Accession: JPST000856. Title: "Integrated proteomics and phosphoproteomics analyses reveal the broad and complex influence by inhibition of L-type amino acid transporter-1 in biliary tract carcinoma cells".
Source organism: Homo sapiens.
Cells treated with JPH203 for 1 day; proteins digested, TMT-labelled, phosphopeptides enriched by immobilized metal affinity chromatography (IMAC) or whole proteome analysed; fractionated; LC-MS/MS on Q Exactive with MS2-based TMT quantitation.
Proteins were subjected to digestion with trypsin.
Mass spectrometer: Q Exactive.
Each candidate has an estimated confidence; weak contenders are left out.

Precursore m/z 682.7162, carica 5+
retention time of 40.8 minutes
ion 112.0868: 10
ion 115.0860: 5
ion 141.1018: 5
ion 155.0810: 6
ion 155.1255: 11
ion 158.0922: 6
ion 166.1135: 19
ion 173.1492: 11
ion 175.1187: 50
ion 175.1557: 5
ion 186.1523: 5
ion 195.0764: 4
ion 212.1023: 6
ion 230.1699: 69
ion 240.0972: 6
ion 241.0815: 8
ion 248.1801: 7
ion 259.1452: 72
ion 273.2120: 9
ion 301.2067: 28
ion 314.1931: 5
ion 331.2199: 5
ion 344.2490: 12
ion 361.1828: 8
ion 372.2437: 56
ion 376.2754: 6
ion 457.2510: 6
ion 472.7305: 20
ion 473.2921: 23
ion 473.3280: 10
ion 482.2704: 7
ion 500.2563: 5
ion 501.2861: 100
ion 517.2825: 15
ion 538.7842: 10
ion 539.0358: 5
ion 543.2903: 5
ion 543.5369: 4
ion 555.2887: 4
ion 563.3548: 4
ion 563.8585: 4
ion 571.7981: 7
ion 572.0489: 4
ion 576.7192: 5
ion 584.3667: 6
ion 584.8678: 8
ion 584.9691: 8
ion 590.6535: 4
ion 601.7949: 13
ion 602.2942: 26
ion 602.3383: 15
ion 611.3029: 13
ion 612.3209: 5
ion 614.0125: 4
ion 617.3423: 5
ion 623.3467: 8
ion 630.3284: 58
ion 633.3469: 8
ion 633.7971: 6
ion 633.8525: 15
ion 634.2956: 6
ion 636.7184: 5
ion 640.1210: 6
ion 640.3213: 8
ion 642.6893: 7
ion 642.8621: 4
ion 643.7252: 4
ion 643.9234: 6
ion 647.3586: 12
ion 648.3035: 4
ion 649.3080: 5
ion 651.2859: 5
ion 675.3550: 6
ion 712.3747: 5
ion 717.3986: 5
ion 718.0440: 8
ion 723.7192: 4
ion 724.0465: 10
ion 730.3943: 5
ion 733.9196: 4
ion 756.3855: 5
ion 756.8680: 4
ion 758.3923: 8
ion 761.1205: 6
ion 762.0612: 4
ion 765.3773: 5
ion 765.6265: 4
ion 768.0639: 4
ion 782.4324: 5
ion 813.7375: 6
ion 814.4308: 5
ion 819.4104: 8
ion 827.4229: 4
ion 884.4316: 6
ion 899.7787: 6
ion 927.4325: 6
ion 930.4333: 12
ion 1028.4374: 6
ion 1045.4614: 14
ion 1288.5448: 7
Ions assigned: 175.12 [y1]; 331.22 [y2]; 166.11 [y2(2+)]; 517.28 [y4]; 259.15 [y4(2+)]; 472.73 [y9(2+)]; 301.21 [b1]; 372.24 [b2]; 501.29 [b3]; 630.33 [b4]; 758.39 [b5]; 930.43 [b7]; 1045.46 [b8]; 1288.54 [b10]; 158.09 [y1-NH3]; 314.19 [y2-NH3]; 500.26 [y4-NH3]; 612.32 [b4-H2O]; 1028.44 [b8-NH3]; 273.21 [a1]; 344.25 [a2]; 473.29 [a3]; 730.39 [a5]; 112.09 [imm R-NH3]; 230.17 [cleaved tag]
Leading candidate: [TMT6plex]-AAEEQGDDQDS[Phospho]EK[TMT6plex]S[Phospho]K[TMT6plex]PAGSDGERR
Estimated confidence: strong, 95%
PTMs: a TMT 6/10/11-plex tag on the N-terminus, phosphorylation on S11, a TMT 6/10/11-plex tag on K13, phosphorylation on S14 and a TMT 6/10/11-plex tag on K15
Calculated mass: 3408.5441 Da
Precursor mass error: +0.2 ppm
Cleavages seen: 12 of 23
From protein: Heterogeneous nuclear ribonucleoprotein U-like protein 2 (HNRNPUL2, Q1KMD3)
Position in protein: 175-198
Species: Homo sapiens
Neutral mass: 3408.545 Da